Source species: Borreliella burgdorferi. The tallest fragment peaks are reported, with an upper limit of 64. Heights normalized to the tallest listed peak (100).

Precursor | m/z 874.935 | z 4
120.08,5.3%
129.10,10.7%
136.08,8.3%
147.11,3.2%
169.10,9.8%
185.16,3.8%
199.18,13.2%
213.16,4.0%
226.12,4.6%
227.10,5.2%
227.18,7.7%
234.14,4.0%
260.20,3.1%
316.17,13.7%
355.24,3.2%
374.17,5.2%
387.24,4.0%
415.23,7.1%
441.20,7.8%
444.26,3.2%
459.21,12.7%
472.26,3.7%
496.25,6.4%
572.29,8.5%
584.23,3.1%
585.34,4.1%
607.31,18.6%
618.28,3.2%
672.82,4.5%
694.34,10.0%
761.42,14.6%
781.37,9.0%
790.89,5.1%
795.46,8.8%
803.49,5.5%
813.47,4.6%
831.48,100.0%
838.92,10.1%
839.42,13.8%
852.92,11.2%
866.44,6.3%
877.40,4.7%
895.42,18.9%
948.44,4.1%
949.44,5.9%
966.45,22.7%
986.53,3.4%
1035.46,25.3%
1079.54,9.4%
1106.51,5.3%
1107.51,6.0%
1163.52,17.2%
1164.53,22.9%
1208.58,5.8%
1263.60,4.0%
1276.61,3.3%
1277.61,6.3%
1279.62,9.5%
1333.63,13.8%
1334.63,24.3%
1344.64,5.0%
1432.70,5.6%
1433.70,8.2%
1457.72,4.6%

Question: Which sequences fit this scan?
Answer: LLQDKYPQNEDIAM(+15.99)LTNTLAEIANSSPFESK
Match confidence: secure

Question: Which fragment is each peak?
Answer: 120.08 Imm-F; 129.10 y1-H2O; 136.08 Imm-Y; 147.11 y1; 199.18 a2; 227.18 b2; 234.14 y2; 355.24 b3; 374.17 internal PFE; 584.23 internal PQNED; 607.31 y5; 672.82 b11^2; 694.34 y6; 761.42 b6; 781.37 y7; 877.40 y8-H2O; 895.42 y8; 948.44 y9-H2O; 949.44 y9-NH3; 966.45 y9; 986.53 b8; 1079.54 y10; 1208.58 y11; 1279.62 y12; 1344.64 b11; 1457.72 b12

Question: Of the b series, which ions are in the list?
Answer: b2, b3, b6, b8, b11 and b12.

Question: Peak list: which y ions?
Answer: y1, y2, y5, y6, y7, y8, y9, y10, y11 and y12.

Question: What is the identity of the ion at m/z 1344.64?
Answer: What appears at m/z 1344.64 is b11, namely the first 11 residues (LLQDKYPQNED), charge 1+.